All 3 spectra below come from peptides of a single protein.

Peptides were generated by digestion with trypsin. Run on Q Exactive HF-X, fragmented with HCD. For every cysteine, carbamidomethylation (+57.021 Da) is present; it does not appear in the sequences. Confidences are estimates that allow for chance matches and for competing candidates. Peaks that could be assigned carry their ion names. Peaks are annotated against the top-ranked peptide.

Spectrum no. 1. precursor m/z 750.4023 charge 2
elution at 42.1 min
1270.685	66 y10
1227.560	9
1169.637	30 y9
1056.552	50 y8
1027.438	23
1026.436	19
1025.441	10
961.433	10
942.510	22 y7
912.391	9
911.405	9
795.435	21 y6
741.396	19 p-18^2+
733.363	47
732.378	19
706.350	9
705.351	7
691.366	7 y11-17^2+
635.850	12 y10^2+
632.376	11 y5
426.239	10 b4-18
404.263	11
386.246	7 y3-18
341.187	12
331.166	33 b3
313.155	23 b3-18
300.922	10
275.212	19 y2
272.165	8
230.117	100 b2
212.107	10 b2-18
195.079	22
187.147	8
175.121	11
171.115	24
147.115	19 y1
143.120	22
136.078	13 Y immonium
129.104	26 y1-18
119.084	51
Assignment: TQTLNFYEVEKK (confident, 99%)

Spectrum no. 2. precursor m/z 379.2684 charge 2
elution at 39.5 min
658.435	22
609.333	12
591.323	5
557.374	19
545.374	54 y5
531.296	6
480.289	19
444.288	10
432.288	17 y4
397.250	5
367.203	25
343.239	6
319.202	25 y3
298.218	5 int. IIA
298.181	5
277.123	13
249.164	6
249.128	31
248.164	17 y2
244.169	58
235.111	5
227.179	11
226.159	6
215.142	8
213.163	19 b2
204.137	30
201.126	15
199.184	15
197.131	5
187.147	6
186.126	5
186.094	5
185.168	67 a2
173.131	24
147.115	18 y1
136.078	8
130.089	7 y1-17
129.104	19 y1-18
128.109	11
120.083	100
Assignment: VIIIATK (confident, 99%)

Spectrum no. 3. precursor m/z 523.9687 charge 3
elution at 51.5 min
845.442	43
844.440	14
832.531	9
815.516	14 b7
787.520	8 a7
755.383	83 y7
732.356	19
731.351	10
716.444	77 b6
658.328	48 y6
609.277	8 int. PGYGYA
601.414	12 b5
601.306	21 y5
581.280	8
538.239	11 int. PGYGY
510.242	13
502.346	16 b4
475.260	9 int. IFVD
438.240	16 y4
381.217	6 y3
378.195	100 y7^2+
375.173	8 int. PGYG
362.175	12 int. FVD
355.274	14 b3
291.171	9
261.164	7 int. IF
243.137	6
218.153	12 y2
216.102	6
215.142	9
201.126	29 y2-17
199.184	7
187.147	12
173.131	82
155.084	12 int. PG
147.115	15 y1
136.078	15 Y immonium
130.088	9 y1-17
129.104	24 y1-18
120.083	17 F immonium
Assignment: KLIFVDVPGYGYAK (confident, 99%)

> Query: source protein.
Probable GTP-binding protein EngB (engB, A0A1D2KQB9, Brochothrix thermosphacta).

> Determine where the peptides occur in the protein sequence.
TQTLNFYEVEKK (59-70), KLIFVDVPGYGYAK (70-83), VIIIATK (137-143).

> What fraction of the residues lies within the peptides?
Covered: 32 of 193 residues = 17%.